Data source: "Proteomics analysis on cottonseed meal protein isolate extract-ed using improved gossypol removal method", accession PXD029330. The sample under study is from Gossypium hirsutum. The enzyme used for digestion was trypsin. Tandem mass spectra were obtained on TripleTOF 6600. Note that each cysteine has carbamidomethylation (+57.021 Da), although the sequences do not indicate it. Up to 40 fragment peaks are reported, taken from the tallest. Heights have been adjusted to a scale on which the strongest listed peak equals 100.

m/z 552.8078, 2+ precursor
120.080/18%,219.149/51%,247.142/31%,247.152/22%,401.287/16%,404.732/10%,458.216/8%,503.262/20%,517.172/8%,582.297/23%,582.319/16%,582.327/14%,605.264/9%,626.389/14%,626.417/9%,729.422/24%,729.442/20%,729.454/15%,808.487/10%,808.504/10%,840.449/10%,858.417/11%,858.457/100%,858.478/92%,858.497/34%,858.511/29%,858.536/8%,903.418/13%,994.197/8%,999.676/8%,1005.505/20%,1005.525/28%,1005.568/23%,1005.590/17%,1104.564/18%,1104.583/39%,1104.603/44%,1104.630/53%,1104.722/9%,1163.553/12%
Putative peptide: VFEDNVLIR (prob. 0.99)
Modified residues: none | Elemental formula: C50H81N13O15 | Precursor error: +3.2 ppm | Explained intensity: 37% | Backbone bonds with an ion: 5 of 8 | Precursor neutral mass: 1103.601 Da
Peak assignments: Imm-F 120.08; a2 219.15; b2 247.14; y3 401.29; y8++ 503.26; b5 605.26; y6 729.42; y7-H2O 840.45; y7 858.48; y8 1005.53; precursor 1104.60